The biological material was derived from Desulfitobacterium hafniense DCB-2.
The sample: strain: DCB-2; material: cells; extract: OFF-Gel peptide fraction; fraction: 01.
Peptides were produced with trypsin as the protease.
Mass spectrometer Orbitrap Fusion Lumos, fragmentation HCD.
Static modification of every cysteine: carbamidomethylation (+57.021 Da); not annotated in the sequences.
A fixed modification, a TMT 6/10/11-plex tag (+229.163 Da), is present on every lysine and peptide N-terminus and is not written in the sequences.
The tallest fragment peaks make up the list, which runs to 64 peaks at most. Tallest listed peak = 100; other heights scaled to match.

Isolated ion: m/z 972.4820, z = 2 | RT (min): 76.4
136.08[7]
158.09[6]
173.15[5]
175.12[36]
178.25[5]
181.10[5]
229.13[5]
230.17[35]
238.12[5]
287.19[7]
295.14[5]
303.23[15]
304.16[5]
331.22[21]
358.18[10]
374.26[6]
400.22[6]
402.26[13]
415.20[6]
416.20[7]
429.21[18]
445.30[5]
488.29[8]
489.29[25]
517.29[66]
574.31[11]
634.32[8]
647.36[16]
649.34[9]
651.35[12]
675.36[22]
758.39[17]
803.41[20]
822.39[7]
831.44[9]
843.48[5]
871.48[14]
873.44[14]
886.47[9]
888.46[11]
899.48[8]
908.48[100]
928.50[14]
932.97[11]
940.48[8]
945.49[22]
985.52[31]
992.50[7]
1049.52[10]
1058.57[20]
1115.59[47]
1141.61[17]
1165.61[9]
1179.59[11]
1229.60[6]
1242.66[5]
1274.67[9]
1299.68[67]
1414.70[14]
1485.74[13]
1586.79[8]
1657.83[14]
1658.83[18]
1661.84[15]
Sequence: TADGTM(+15.99)LGGPM(+15.99)YALER, probability 99%
Elemental formula: C79[13C]4H135N20[15N]O28S2
Calculated monoisotopic mass: 1942.9331 Da
Share of listed intensity explained: 49%
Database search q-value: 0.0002
Species: Desulfitobacterium hafniense
Observed mass: 1942.949 Da
Residues whose order the peaks leave open: L7-G8, P10-M11, A13-L14
Peak assignments:
- Imm-Y, 136.08
- y1-NH3+, 158.09
- y1+, 175.12
- whole tag, 230.17
- a1+, 303.23
- y2+, 304.16
- b1+, 331.22
- a2+, 374.26
- y3-NH3+, 400.22
- b2+, 402.26
- y4+, 488.29
- a3+, 489.29
- b3+, 517.29
- b4+, 574.31
- y5-NH3+, 634.32
- a5+, 647.36
- y5+, 651.35
- b5+, 675.36
- b6-CH4SO+, 758.39
- b6+, 822.39
- y7-CH4SO+, 831.44
- b7-CH4SO+, 871.48
- y8-CH4SO+, 888.46
- b8-CH4SO+, 928.50
- precursor-CH4SO++, 940.48
- y9-CH4SO+, 945.49
- b9-CH4SO+, 985.52
- b8+, 992.50
- b9+, 1049.52
- y10-CH4SO+, 1058.57